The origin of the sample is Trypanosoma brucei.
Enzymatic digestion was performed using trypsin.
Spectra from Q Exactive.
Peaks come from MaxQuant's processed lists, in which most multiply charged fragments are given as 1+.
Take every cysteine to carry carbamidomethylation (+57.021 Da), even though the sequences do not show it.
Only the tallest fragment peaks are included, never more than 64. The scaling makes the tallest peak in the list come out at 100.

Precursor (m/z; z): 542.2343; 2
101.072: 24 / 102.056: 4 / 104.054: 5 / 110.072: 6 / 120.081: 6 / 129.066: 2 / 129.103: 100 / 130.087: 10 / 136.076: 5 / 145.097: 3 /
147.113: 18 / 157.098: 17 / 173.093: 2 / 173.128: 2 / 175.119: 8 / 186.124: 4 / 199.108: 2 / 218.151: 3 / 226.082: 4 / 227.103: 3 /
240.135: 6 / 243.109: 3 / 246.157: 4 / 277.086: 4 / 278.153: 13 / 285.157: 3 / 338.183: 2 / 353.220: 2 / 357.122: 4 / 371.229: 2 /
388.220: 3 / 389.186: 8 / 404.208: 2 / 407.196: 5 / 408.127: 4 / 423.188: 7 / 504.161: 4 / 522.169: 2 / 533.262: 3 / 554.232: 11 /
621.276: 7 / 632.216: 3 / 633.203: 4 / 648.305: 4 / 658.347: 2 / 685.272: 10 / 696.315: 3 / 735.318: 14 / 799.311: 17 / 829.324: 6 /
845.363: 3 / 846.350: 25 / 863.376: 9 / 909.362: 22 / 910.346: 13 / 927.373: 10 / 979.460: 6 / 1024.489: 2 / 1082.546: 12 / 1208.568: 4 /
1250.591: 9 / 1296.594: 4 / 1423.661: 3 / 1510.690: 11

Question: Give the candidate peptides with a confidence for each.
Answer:
1) GVQNMM[+15.9949]EMK (confidence 95%)

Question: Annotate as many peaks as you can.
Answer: 101.07 Imm-Q, 102.06 Imm-E, 104.05 Imm-M, 129.10 a2, 130.09 y1-17, 147.11 y1, 157.10 b2, 243.11 internal-QN, 277.09 internal-M[+15.9949]E, 278.15 y2, 285.16 b3, 389.19 y3-18, 407.20 y3, 408.13 internal-MM[+15.9949]E, 522.17 internal-NMM[+15.9949]E, 554.23 y4, 621.28 y5-64, 685.27 y5, 735.32 y6-64, 799.31 y6, 863.38 y7-64, 909.36 y7-18, 910.35 y7-17, 927.37 y7

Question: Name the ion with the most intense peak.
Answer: m/z 129.103: a2, the first 2 residues (GV), charge 1+, minus CO.

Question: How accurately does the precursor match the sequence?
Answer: Error -1.7 ppm vs. calculated m/z 542.2352.